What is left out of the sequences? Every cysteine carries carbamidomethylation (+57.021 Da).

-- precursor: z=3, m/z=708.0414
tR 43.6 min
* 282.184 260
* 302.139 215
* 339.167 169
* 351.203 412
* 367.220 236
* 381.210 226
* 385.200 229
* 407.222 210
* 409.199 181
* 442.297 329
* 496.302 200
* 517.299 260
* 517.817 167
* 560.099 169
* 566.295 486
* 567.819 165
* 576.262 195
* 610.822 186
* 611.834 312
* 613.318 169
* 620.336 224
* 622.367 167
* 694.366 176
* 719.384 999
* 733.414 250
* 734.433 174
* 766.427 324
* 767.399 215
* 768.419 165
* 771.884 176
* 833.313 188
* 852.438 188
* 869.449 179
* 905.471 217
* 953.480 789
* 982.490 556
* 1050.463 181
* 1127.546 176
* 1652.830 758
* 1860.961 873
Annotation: 517.299 is y4, 719.384 is y6, 953.480 is y8, 1127.546 is y10, 1652.830 is y15, 282.184 is int. APL, 613.318 is int. PLTDVS
Candidate: LIATAPLTDVSSSFAMEQIK (90%)
Modified residues: none
Formula: C94H156N22O31S
Precursor mass error: -0.2 ppm
Intensity explained: 29%
Measured neutral mass: 2121.102 Da
Residues whose order the peaks leave open: L1-A5, P6-V10, S13-F14, A15-M16, E17-K20

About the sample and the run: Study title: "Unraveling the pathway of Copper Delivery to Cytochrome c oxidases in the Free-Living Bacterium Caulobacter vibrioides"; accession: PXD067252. Biological source: Caulobacter vibrioides NA1000. Sample conditions: strain: NA1000; material: whole cells. Protein cleavage by trypsin. Instrument used: timsTOF Pro.